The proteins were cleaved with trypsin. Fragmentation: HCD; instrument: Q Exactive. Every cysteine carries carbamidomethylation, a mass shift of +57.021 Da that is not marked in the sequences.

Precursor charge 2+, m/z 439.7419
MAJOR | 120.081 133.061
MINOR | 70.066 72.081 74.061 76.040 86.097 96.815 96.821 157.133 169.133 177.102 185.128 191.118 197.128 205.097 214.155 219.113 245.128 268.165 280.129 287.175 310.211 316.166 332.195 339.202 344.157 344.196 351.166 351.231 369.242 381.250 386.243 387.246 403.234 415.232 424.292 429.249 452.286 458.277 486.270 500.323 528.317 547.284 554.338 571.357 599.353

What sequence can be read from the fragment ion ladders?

From precursor m/z 439.7419 and charge 2+, the neutral mass comes to 877.469 Da.

The y ions, taken from the C-terminus, build up from water plus a proton (19.018):
y1 76.040: +57.022 = G
y2 133.061: +57.021 = G
y3 280.129: +147.068 = F
y4 351.166: +71.037 = A
y6 547.284: +196.118 = tentatively P + V, order unknown
Last y -> MH+ (whole peptide): 331.19 = a stretch that the mass alone does not identify

b ions in order from the N-terminus, measured from a proton (1.007):
b2 185.128: +184.121 = tentatively A + L/I, order unknown
b3 332.195: +147.067 = F
b4 429.249: +97.054 = P
b5 528.317: +99.068 = V
b6 599.353: +71.036 = A
Difference between MH+ less water and the last b ion: 261.11 = tentatively F + N, order unknown

The steps fix (184.121 Da)FPVAFGG, where a mass stands for residues that they leave open.

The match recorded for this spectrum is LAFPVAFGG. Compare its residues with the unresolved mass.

184.121 Da is LA, whose residues add up to 184.121.
Calculated mass 877.470 Da; observed 877.469 Da.

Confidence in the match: near certain, 99%
Fragment annotation: 76.040: y1 | 133.061: y2 | 280.129: y3 | 351.166: y4 | 547.284: y6 | 185.128: b2 | 332.195: b3 | 429.249: b4 | 528.317: b5 | 599.353: b6 | 157.133: a2 | 500.323: a5 | 571.357: a6 | 169.133: int PV-CO | 177.102: int FG-CO | 191.118: int AF-CO | 197.128: int PV | 205.097: int FG | 219.113: int AF | 245.128: int FP | 268.165: int PVA | 316.166: int AFP | 344.196: int FPV | 415.232: int AFPV | 70.066: imm(P) | 72.081: imm(V) | 86.097: imm(L/I) | 120.081: imm(F)